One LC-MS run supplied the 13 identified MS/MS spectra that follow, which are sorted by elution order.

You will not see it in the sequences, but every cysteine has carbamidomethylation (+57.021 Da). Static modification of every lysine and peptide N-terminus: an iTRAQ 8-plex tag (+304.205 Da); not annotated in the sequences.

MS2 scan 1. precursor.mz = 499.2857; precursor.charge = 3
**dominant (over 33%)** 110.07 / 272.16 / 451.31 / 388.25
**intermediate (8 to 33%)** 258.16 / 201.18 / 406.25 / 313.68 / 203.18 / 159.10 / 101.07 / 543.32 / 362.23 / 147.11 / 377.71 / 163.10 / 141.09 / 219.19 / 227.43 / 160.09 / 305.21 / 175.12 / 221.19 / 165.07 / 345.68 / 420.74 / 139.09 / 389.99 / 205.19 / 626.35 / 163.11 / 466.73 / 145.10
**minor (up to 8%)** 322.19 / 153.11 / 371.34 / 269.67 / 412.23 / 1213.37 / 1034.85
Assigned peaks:
- y1 +K, 451.31
- b1 +T, 406.25
- b2 +H, 543.32
- b2^2, 272.16
- b3^2 +M[Oxidation], 345.68
- b5^2 +QN, 466.73
- Imm-Q, 101.07
- Imm-H, 110.07
- intact tag, 305.21
Proposed peptide: THM[Oxidation]QNIK
Probability correct: 95%
Cleavages seen: 5 of 6; Precursor neutral mass: 1494.835 Da

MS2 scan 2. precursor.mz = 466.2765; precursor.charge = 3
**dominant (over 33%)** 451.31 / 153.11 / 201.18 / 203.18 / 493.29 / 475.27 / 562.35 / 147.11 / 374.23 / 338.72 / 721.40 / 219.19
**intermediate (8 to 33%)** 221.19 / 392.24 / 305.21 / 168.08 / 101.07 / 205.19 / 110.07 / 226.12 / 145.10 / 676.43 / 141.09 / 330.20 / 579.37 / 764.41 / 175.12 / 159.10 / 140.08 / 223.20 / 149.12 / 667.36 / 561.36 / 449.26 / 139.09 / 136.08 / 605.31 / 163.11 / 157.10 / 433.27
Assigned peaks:
- y1 +K, 451.31
- y2 +Q, 579.37
- y3 +P, 676.43
- y3^2, 338.72
- b1 +S, 392.24
- b2 +T, 493.29
- b4 +LD, 721.40
- y2-NH3, 562.35
- y3-NH3^2, 330.20
- b2-H2O, 475.27
- Imm-Q, 101.07
Proposed peptide: STLDPQK
Probability correct: 98%
Cleavages seen: 5 of 6; Precursor neutral mass: 1395.808 Da

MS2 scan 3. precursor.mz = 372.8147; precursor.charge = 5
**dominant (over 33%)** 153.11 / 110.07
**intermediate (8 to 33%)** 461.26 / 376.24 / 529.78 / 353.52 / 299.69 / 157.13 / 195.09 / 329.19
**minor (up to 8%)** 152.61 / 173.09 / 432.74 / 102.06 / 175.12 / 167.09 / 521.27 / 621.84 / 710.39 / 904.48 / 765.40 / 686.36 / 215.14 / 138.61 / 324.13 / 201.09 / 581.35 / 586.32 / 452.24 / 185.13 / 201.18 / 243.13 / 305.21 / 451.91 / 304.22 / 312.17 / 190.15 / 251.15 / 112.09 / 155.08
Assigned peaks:
- y1 +R, 175.12
- y3 +PG, 329.19
- y5^2 +LR, 299.69
- y7^2 +HE, 432.74
- y8^2 +G, 461.26
- y9^2 +H, 529.78
- y9^3, 353.52
- y10^2 +L, 586.32
- y11^2 +A, 621.84
- y12^2 +E, 686.36
- b1 +A, 376.24
- y3-NH3, 312.17
- y5-NH3, 581.35
- y6-NH3, 710.39
- y8-NH3, 904.48
- y8-H2O^2, 452.24
- y9-NH3^2, 521.27
- internal PG, 155.08
- internal AL-CO, 157.13
- internal HG-CO, 167.09
- internal EA-CO, 173.09
- internal AL, 185.13
- internal HG, 195.09
- internal EA, 201.09
- internal LH, 251.15
- internal GHE, 324.13
- Imm-E, 102.06
- Imm-H, 110.07
- Imm-R-NH3, 112.09
Proposed peptide: AIEALHGHELRPGR
Probability correct: 99%
Cleavages seen: 10 of 13; Precursor neutral mass: 1859.037 Da

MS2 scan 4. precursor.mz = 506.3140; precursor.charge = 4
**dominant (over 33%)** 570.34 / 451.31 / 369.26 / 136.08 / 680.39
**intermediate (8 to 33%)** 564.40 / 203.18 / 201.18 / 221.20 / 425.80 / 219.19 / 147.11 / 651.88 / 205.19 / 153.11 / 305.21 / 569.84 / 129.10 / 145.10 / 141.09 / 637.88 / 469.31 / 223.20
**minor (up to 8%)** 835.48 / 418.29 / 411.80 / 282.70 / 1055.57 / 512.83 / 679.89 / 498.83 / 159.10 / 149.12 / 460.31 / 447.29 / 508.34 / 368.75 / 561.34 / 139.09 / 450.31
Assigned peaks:
- y1 +K, 451.31
- y2 +L, 564.40
- y2^2, 282.70
- b1^2 +K, 369.26
- b2^2 +L, 425.80
- b3^2 +S, 469.31
- b4^2 +S, 512.83
- b5^2 +D, 570.34
- b6^2 +Y, 651.88
- b7^2 +G, 680.39
- b3-H2O^2, 460.31
- b5-H2O^2, 561.34
- Imm-Y, 136.08
- intact tag, 305.21
Proposed peptide: KLSSDYGVLK
Probability correct: 99%
Cleavages seen: 9 of 9; Precursor neutral mass: 2021.227 Da

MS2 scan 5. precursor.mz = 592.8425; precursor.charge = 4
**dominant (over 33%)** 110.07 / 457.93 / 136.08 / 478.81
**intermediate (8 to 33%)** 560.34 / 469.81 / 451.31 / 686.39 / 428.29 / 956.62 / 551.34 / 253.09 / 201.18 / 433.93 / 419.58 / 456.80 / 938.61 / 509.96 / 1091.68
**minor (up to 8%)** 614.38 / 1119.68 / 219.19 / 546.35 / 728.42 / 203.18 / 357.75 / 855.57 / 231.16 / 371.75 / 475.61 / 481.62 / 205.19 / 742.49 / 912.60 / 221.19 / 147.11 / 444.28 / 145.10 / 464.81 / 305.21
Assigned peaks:
- y1 +K, 451.31
- y2 +Y, 614.38
- y3 +N, 728.42
- b1^2 +R, 231.16
- b4 +PAI, 742.49
- b4^2, 371.75
- b5 +L, 855.57
- b5^2, 428.29
- b6 +T, 956.62
- b6^2, 478.81
- b7 +Y, 1119.68
- b7^2, 560.34
- b8^3 +H, 419.58
- b9^2 +D, 686.39
- b9^3, 457.93
- b11^3 +VG, 509.96
- b6-H2O, 938.61
- b6-H2O^2, 469.81
- b7-H2O^2, 551.34
- a7, 1091.68
- internal HD, 253.09
- Imm-H, 110.07
- Imm-Y, 136.08
Proposed peptide: RPAILTYHDVGLNYK
Probability correct: 99%
Cleavages seen: 11 of 14; Protein's organism: Capra hircus; Precursor neutral mass: 2367.341 Da

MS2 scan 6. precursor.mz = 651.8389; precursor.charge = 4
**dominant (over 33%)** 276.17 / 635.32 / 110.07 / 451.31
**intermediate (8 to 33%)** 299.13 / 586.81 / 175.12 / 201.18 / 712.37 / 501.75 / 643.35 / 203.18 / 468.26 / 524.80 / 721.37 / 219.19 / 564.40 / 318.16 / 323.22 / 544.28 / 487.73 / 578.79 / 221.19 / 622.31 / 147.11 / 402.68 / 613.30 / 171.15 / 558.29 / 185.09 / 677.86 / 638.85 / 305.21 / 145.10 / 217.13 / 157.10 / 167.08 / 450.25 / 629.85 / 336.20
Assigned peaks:
- y1 +R, 175.12
- y2 +T, 276.17
- y5 +PFD, 635.32
- y5^2, 318.16
- b6^2, 501.75
- b7^2 +L, 558.29
- b8^2 +G, 586.81
- b9^2 +L, 643.35
- b10-H2O^2, 677.86
- b11-H2O^2, 721.37
- internal PS-CO, 157.10
- internal PS-H2O, 167.08
- internal PS, 185.09
- internal PSN, 299.13
- Imm-H, 110.07
Proposed peptide: VVHCSDLGLSSVPSNIPFDTR
Probability correct: 90%
Cleavages seen: 7 of 20; Protein's organism: Capra hircus; Precursor neutral mass: 2603.326 Da

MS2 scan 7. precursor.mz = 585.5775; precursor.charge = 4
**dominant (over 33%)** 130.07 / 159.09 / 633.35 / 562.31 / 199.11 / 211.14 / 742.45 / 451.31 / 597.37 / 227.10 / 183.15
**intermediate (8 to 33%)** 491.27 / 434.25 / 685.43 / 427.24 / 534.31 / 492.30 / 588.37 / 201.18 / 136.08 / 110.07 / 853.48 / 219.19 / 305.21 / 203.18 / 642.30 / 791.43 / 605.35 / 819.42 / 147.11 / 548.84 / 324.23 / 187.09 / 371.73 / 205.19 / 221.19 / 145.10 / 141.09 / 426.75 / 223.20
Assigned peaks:
- y1 +K, 451.31
- y2 +H, 588.37
- y3 +P, 685.43
- y4 +G, 742.45
- y4^2, 371.73
- y6^2 +LQ, 492.30
- y7^2 +L, 548.84
- y8^2 +P, 597.37
- b1 +E, 434.25
- b2 +G, 491.27
- b3 +A, 562.31
- b4 +A, 633.35
- b5 +W, 819.42
- y5-NH3, 853.48
- y5-NH3^2, 427.24
- a3, 534.31
- a4, 605.35
- a5, 791.43
- internal PL-CO, 183.15
- internal TP, 199.11
- internal PL, 211.14
- internal PE, 227.10
- internal PLL, 324.23
- Imm-H, 110.07
- Imm-W, 159.09
Proposed peptide: EGAAWTPEPLLQGPHK
Probability correct: 99%
Cleavages seen: 12 of 15; Protein's organism: Capra hircus; Precursor neutral mass: 2338.281 Da

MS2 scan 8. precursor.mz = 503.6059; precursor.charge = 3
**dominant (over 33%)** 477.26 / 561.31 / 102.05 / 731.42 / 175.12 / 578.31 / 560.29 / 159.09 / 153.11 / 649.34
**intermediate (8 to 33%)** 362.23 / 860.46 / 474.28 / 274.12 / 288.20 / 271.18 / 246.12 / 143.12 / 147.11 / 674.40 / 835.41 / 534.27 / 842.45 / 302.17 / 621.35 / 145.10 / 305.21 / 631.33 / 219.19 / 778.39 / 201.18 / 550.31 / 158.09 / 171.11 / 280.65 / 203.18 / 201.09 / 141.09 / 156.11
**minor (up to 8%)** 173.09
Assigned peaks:
- y1 +R, 175.12
- y2 +L, 288.20
- y3 +W, 474.28
- y4 +S, 561.31
- y5 +L, 674.40
- y6 +G, 731.42
- y7 +E, 860.46
- b1 +G, 362.23
- b2 +D, 477.26
- b3 +T, 578.31
- b4 +A, 649.34
- b5 +E, 778.39
- b6 +G, 835.41
- y1-NH3, 158.09
- y2-NH3, 271.18
- y7-H2O, 842.45
- b3-H2O, 560.29
- b4-H2O, 631.33
- a3, 550.31
- a4, 621.35
- internal GL-CO, 143.12
- internal GL, 171.11
- internal TA, 173.09
- internal AE, 201.09
- internal SW-CO, 246.12
- internal SW, 274.12
- Imm-E, 102.05
- Imm-W, 159.09
- intact tag, 305.21
Proposed peptide: GDTAEGLSWLR
Probability correct: 99%
Cleavages seen: 10 of 10; Protein's organism: Capra hircus; Precursor neutral mass: 1507.796 Da

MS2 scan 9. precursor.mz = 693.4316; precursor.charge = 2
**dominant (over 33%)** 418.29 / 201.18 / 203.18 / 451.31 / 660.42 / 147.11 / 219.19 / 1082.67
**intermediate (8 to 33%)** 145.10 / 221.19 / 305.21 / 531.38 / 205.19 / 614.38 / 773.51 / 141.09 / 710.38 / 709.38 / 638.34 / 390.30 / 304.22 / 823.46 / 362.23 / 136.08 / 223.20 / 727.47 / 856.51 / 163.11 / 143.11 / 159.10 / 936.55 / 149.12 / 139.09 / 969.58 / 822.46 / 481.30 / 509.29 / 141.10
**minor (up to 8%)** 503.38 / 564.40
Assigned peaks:
- y1 +K, 451.31
- y2 +L, 564.40
- b1 +G, 362.23
- b2 +F, 509.29
- b3 +E, 638.34
- b4 +A, 709.38
- b5 +L, 822.46
- a2, 481.30
- intact tag, 305.21
Proposed peptide: GFEALLK
Probability correct: 90%
Cleavages seen: 6 of 6; Protein's organism: Capra hircus; Precursor neutral mass: 1384.849 Da

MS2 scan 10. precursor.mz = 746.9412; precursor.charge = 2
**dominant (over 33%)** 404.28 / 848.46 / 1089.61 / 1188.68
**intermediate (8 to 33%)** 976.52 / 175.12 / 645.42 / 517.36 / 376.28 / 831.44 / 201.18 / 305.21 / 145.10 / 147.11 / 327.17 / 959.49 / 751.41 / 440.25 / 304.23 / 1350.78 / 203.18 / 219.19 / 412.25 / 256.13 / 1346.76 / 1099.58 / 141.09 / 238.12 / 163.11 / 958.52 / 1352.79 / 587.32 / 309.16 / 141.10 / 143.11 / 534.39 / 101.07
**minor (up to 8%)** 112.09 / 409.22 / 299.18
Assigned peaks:
- y1 +R, 175.12
- y3 +FS, 409.22
- y7, 751.41
- y8 +P, 848.46
- y9 +Q, 976.52
- y10 +L, 1089.61
- b1 +V, 404.28
- b2 +L, 517.36
- b3 +Q, 645.42
- y8-NH3, 831.44
- y9-H2O, 958.52
- y9-NH3, 959.49
- a1, 376.28
- internal PGT-H2O, 238.12
- internal PGT, 256.13
- internal PGTA, 327.17
- internal PGTAL, 440.25
- internal PGTALF, 587.32
- Imm-Q, 101.07
- Imm-R-NH3, 112.09
Proposed peptide: VLQPGTALFSR
Probability correct: 99%
Cleavages seen: 6 of 10; Protein's organism: Capra hircus; Precursor neutral mass: 1491.868 Da

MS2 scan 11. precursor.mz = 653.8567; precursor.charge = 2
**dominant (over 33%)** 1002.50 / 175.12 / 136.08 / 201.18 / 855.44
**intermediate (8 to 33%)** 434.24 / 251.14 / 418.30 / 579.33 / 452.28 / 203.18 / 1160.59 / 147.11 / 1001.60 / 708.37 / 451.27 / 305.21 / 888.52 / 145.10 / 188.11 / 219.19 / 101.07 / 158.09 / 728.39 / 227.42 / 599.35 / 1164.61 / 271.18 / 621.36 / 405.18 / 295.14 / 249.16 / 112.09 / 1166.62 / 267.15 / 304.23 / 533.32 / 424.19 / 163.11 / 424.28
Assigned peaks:
- y1 +R, 175.12
- y3 +YL, 451.27
- y4 +Q, 579.33
- y5 +E, 708.37
- y6 +F, 855.44
- b1 +F, 452.28
- b2 +F, 599.35
- b3 +E, 728.39
- y1-NH3, 158.09
- y2-NH3, 271.18
- y3-NH3, 434.24
- a1, 424.28
- internal FEQ, 405.18
- Imm-Q, 101.07
- Imm-R-NH3, 112.09
- Imm-Y, 136.08
- intact tag, 305.21
Proposed peptide: FFEQYLR
Probability correct: 98%
Cleavages seen: 5 of 6; Precursor neutral mass: 1305.699 Da

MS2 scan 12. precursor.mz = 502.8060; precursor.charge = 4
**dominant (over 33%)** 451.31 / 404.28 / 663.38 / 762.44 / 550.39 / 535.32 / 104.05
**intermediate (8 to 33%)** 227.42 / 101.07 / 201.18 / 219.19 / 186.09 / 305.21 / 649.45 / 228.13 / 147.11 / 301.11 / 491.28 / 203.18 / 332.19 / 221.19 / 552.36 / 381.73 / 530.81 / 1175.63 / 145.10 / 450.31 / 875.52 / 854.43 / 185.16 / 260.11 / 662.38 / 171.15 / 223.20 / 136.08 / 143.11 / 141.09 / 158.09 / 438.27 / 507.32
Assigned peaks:
- y1 +K, 451.31
- y2 +V, 550.39
- y3 +V, 649.45
- b1 +V, 404.28
- b2 +M, 535.32
- b3 +Q, 663.38
- b4 +V, 762.44
- b5 +L, 875.52
- b8 +NAD, 1175.63
- a2, 507.32
- internal NA, 186.09
- Imm-Q, 101.07
- Imm-M, 104.05
Proposed peptide: VMQVLNADAIVVK
Probability correct: 99%
Cleavages seen: 9 of 12; Precursor neutral mass: 2007.195 Da

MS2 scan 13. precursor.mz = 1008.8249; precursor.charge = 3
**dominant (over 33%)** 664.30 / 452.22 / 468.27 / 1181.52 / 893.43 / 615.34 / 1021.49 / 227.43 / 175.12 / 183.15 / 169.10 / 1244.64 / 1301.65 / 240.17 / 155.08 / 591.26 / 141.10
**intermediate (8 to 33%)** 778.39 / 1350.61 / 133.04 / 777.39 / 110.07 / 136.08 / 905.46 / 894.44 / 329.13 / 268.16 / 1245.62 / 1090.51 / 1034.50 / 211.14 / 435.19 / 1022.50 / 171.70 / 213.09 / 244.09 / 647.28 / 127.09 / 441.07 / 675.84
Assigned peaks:
- y1 +R, 175.12
- y3 +YN, 452.22
- y5 +PD, 664.30
- y6 +L, 777.39
- y7 +Q, 905.46
- y8 +E, 1034.50
- y10 +PI, 1244.64
- y11 +G, 1301.65
- b1 +Y, 468.27
- b2 +F, 615.34
- b4 +YD, 893.43
- b5 +Q, 1021.49
- b6 +C, 1181.52
- y3-NH3, 435.19
- y5-NH3, 647.28
- internal GP-CO, 127.09
- internal PA-CO, 141.10
- internal GP, 155.08
- internal PA, 169.10
- internal PI-CO, 183.15
- internal PI, 211.14
- internal PD, 213.09
- internal DQ, 244.09
- internal PAV, 268.16
- internal CPA, 329.13
- Imm-C(cam), 133.04
- Imm-Y, 136.08
Proposed peptide: YFYDQCPAVAGFGPIEQLPDYNR
Probability correct: 99%
Cleavages seen: 13 of 22; Protein's organism: Capra hircus; Precursor neutral mass: 3023.453 Da

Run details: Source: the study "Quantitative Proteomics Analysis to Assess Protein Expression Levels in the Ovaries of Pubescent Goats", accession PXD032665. In terms of species, the sample is from Capra hircus. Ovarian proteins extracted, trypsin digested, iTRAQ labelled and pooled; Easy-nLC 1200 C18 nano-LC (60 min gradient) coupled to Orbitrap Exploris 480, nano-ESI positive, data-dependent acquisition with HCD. Sample details: strain: Anhui white goat; material: ovary; itraq mix: prepubertal and pubertal ovaries. Peptides were produced with trypsin as the protease.